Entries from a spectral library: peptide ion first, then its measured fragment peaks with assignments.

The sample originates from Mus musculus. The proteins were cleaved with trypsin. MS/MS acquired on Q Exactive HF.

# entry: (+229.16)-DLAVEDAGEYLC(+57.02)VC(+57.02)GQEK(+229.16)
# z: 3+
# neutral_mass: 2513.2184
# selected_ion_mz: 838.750
Mass;norm. int.;Annotation
101.07;3;imm. Q
102.06;15;imm. E
110.07;5;
119.05;7;
120.08;2;
133.04;17;imm. C(cam)
136.08;100;imm. Y
141.10;3;
143.12;2;
159.08;3;internal DA-CO
169.10;4;
170.04;5;
173.15;2;
175.12;2;
176.16;3;
183.11;2;
186.15;2;
187.07;21;internal DA
188.16;4;
201.03;2;
213.09;3;
215.09;3;
218.06;5;internal C(+57.02)G
227.07;6;internal ED-H2O
229.12;2;internal VE
230.17;55;cleaved tag
232.11;20;internal C(+57.02)V-CO
235.09;3;
244.09;3;internal DAG
245.08;13;internal ED
247.11;3;
247.20;2;
248.18;2;
249.16;7;internal YL-CO
258.11;5;internal QE
260.11;8;internal C(+57.02)V
265.12;3;internal EY-CO
273.21;3;
274.12;7;internal LC(+57.02)
277.15;3;internal YL
282.18;2;
293.11;2;internal EY
298.10;3;internal EDA-H2O
304.13;2;
314.70;4;
316.11;2;internal EDA
343.25;3;
344.14;8;internal VED
345.20;18;b1
346.12;5;internal C(+57.02)GQ
346.18;7;
350.13;2;internal GEY
355.12;2;
373.13;4;internal EDAG
375.27;3;
376.28;54;y1
379.22;7;
420.14;2;internal C(+57.02)VC(+57.02)
430.29;6;a2
436.73;8;
437.19;3;internal YLC(+57.02)
458.28;19;b2
472.25;7;
473.33;3;
487.31;5;y2-H2O
500.76;6;
501.32;6;a3
505.32;33;y2
529.32;65;b3
572.40;2;
600.39;5;a4
616.35;7;y3-NH3
628.39;66;b4
633.38;9;y3
642.38;3;
673.37;5;y4-NH3
689.40;2;
690.40;44;y4
729.43;3;a5
757.43;28;b5
759.43;3;
800.47;2;
832.42;4;y5-H2O
833.41;7;y5-NH3
850.43;47;y5
854.44;4;b6-H2O
871.46;2;
872.46;73;b6
929.48;3;
943.49;29;b7
949.50;17;y6
982.50;2;b8-H2O
1000.52;32;b8
1092.50;3;y7-NH3
1101.56;12;a9
1109.53;16;y7
1129.56;64;b9
1222.61;4;y8
1264.63;4;a10
1292.62;12;b10
Certainty: 99%

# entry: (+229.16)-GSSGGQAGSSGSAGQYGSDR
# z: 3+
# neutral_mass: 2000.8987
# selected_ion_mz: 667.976
Mass;norm. int.;Annotation
101.07;24;imm. Q
108.73;3;
109.49;3;
117.07;3;internal SG-CO
145.06;15;internal SG
155.08;3;
157.06;11;internal SS-H2O
158.09;7;y1-NH3
175.07;3;internal SS
175.12;56;y1
186.09;30;internal GQ
196.07;6;
198.09;14;internal AGS-H2O
213.12;4;
214.08;15;internal SSG-H2O
215.42;6;
216.10;3;internal AGS
230.17;16;cleaved tag
232.10;3;internal SSG
242.24;3;
243.11;5;internal GGQ
247.11;6;
250.64;18;
255.11;4;
257.12;5;internal GQA
259.64;5;
264.10;3;
267.11;3;
273.12;6;y2-NH3
287.19;3;b1
288.15;24;
290.15;3;y2
296.67;20;
329.11;3;
342.14;4;
342.49;4;
343.18;4;
352.18;17;
358.56;3;
359.17;4;y3-H2O
360.70;4;
364.23;3;
365.19;4;
366.14;3;
374.22;7;b2
377.18;5;y3
378.70;4;
387.70;15;
401.78;3;
417.17;4;y4-NH3
434.20;28;y4
441.72;4;
443.25;12;b3-H2O
459.24;7;
461.26;27;b3
500.27;5;b4-H2O
518.28;55;b4
547.30;5;a5
564.74;3;
575.30;66;b5
580.24;6;y5-NH3
592.33;37;
597.26;31;y5
675.36;27;a6
703.36;100;b6
708.30;6;y6-NH3
746.40;7;a7
774.40;31;b7
782.34;70;y7
831.42;25;b8
853.39;22;y8
874.45;4;
875.46;5;
890.46;6;a9
900.44;4;b9-H2O
901.44;4;b9-H2O+i
918.45;5;b9
940.41;18;y9
997.43;38;y10
1052.50;3;
1083.96;3;
1084.47;15;y11
1086.44;3;
1171.50;12;y12
1202.42;4;
1228.52;6;y13
1601.36;4;
Certainty: 99%

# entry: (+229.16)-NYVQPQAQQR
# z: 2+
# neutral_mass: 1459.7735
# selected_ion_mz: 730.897
Mass;norm. int.;Annotation
101.07;24;imm. Q
110.07;5;
112.09;12;imm. R-NH3
115.09;20;
116.07;9;
136.08;7;imm. Y
158.09;18;y1-NH3
173.15;9;
175.12;58;y1
176.16;9;
183.08;4;
186.15;7;
188.16;14;
198.12;8;internal QP-CO
200.10;11;internal QA
208.11;5;
209.09;7;
226.12;47;internal QP
230.17;97;cleaved tag
235.14;4;
239.11;4;
240.10;7;
243.15;5;
246.16;20;
247.20;6;
257.12;6;internal QQ
268.14;9;
269.13;10;
273.21;19;
286.15;19;y2-NH3
297.16;25;internal PQA
299.19;4;
303.18;13;y2
303.68;5;
311.14;7;
314.18;9;
316.22;26;a1
328.16;10;internal QAQ
337.15;25;
344.21;89;b1
345.20;5;
354.18;8;internal QPQ
376.28;7;
380.16;12;
396.20;10;
397.18;8;
397.22;4;
407.20;7;
408.19;14;
414.21;7;y3-NH3
425.21;25;internal QPQA
431.24;8;y3
442.24;8;
456.22;11;internal QAQQ
459.24;10;
468.22;7;
479.28;53;a2
485.25;7;y4-NH3
502.27;13;y4
506.27;4;
507.28;98;b2
535.26;5;
536.25;7;
553.27;11;internal PQAQQ
561.32;5;
571.29;4;
578.35;18;a3
605.35;4;
606.35;83;b3
623.37;13;
643.36;4;
647.88;6;
667.35;8;
693.33;10;
706.41;17;a4
710.36;34;y6-NH3
717.38;7;b4-NH3
722.38;8;parent-NH3^2
727.39;67;y6
734.40;100;b4
820.41;5;
837.43;7;
838.42;14;y7-NH3
855.45;22;y7
931.52;5;a6
954.51;25;y8
959.52;12;b6
1030.56;6;b7
1117.58;23;y9
1127.56;5;
1214.59;5;
1231.62;14;
1285.63;7;
1286.64;9;
1288.64;6;
1289.64;7;
1302.66;31;
1303.66;53;
1305.67;32;
1306.67;39;
Certainty: 99%

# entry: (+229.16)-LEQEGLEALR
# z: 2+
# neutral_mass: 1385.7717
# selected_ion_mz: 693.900
Mass;norm. int.;Annotation
101.07;9;imm. Q
102.06;15;imm. E
110.07;37;
112.09;6;imm. R-NH3
115.09;4;
116.07;5;
120.08;18;
124.09;3;
136.08;8;
143.12;3;
155.08;3;
156.11;5;
157.10;2;
157.13;5;
158.09;11;y1-NH3
167.08;2;
169.10;2;
171.11;3;
173.09;3;
173.15;4;
175.12;41;y1
175.16;4;
176.16;6;
183.15;2;
185.09;2;
185.13;4;
186.15;7;
187.07;2;
188.16;11;
199.11;2;
201.09;4;
217.13;3;
221.10;3;
227.10;3;
229.17;4;
230.17;100;cleaved tag
240.10;5;
241.08;4;
243.13;4;
248.18;5;
258.11;3;
271.18;7;y2-NH3
273.21;1;
288.20;4;y2
300.16;3;internal EGL
302.56;2;
313.24;4;
315.26;12;a1
342.21;3;y3-NH3
343.25;13;b1
344.21;3;
345.20;4;
359.21;2;
359.24;16;y3
365.20;3;
371.19;3;internal GLEA
376.28;29;
386.26;3;
411.19;3;
433.30;1;
444.30;4;a2
447.31;6;
472.30;13;b2
473.26;10;
473.33;3;
475.35;3;
487.31;2;
488.28;1;y4
490.32;3;
505.32;3;
523.35;3;
530.35;3;
544.29;14;
572.36;2;a3
600.36;11;b3
602.37;3;
610.38;5;
658.39;13;y6
663.37;4;
691.36;12;
701.41;4;a4
729.40;10;b4
786.42;27;b5
804.45;4;
871.51;7;a6
898.47;3;y8-NH3
899.50;12;b6
915.49;7;y8
1000.55;3;a7
1028.55;14;b7
1044.54;8;y9
1099.58;6;b8
1157.62;4;
1211.63;3;
1212.63;5;
1214.64;4;
1228.65;9;
1229.66;18;
1231.66;13;
1232.66;13;
Certainty: 90%

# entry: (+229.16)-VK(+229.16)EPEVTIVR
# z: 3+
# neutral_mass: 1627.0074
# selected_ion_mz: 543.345
Mass;norm. int.;Annotation
102.06;3;imm. E
110.07;85;
112.09;3;imm. R-NH3
116.07;9;
120.08;3;
142.10;5;
157.13;2;
158.09;14;y1-NH3
159.09;3;
159.13;2;
173.15;4;
175.12;58;y1
175.16;3;
176.16;6;
185.16;2;
186.15;8;
187.14;6;
188.16;9;
199.11;3;
214.66;3;
214.67;4;
215.14;3;
227.10;9;
230.17;100;cleaved tag
257.16;9;y2-NH3
272.17;3;
274.19;6;y2
296.15;3;
296.20;3;
301.24;9;a1
326.17;7;internal PEV
329.24;12;b1
329.75;3;
331.22;7;
343.75;7;b2^2
345.20;3;
359.21;15;
370.24;3;y3-NH3
376.28;24;
386.26;3;
387.27;3;y3
394.28;19;
408.27;25;b3^2
409.21;6;
427.22;3;internal PEVT
432.23;6;
433.30;5;
444.30;3;
456.80;3;b4^2
463.31;31;
472.30;15;
487.31;7;
488.32;8;y4
489.36;3;
507.33;14;
521.32;48;b5^2
529.37;2;
551.36;2;
556.86;11;
565.35;3;
570.35;2;
570.85;17;b6^2
587.39;16;y5
599.38;11;
599.87;8;
600.36;6;
607.38;6;
612.37;20;b7-H2O^2
621.38;14;b7^2
626.37;8;
630.42;2;
641.39;2;y9-H2O^2
644.38;25;
649.39;22;
657.41;3;
658.41;3;
661.42;5;
699.93;3;
716.43;3;y6
735.45;10;
735.95;18;
737.46;19;
798.46;2;
813.48;41;y7
824.47;5;
842.48;6;
926.52;2;
927.51;8;
929.55;2;
942.53;3;y8
1069.61;2;
1142.66;3;
1145.67;3;
1295.74;2;
1297.75;2;
1311.76;7;
1313.77;13;
1316.76;2;
1317.78;7;
1319.78;7;
Certainty: 99%

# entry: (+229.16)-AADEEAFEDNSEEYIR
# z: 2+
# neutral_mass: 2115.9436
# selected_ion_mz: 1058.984
Mass;norm. int.;Annotation
102.06;6;imm. E
110.07;3;
112.09;4;imm. R-NH3
115.09;3;
116.07;6;
120.08;23;imm. F
136.08;18;imm. Y
156.11;6;
158.09;10;y1-NH3
173.15;5;
175.12;60;y1
175.16;4;
176.16;7;
186.15;7;
187.07;3;internal AD
188.16;11;
199.07;4;internal SE-H2O
202.08;4;internal NS
217.08;6;internal SE
219.11;3;internal AF
230.17;100;cleaved tag
241.08;4;internal EE-H2O
245.08;6;internal DE
249.16;11;internal YI-CO
259.09;7;internal EE
265.12;4;internal EY-CO
271.18;12;y2-NH3
273.21;32;a1
277.12;6;internal FE
277.16;4;internal YI
288.20;7;y2
293.11;4;internal EY
296.09;2;
299.10;3;
301.21;47;b1
314.10;3;
328.11;3;internal SEE-H2O
331.13;3;internal NSE
341.11;2;internal EDN-H2O
344.25;11;a2
346.12;5;internal SEE
348.16;2;internal EAF
359.12;2;internal EDN
372.24;21;b2
376.28;6;
389.27;4;
390.26;3;
392.15;5;internal FED
408.70;2;
410.13;4;
411.11;3;
415.29;6;
428.14;4;
434.24;9;y3-NH3
443.14;3;
445.16;4;internal ADEE
446.15;3;internal EDNS
447.31;3;
451.27;25;y3
460.17;4;internal NSEE
487.27;80;b3
516.19;3;
540.16;3;
580.31;20;y4
588.32;10;a4
610.38;3;
616.31;28;b4
704.81;3;
709.35;4;y5
717.36;14;a5
745.36;43;b5
788.40;8;a6
796.38;7;y6
816.40;43;b6
893.40;13;y7-NH3
910.43;46;y7
935.47;5;a7
963.47;17;b7
1008.43;3;y8-NH3
1025.45;11;y8
1050.97;3;
1092.51;12;b8
1154.49;5;y9
1207.53;13;b9
1301.57;6;y10
1321.57;4;b10
1372.60;9;y11
1373.60;10;y11+i
1501.65;4;y12
1502.65;5;y12+i
1612.66;3;y13-H2O
1613.69;4;
1630.69;7;y13
1631.69;10;y13+i
1746.71;3;
1816.75;2;y15
1817.75;4;y15+i
1888.78;2;
1942.81;3;
1959.83;7;
Certainty: 99%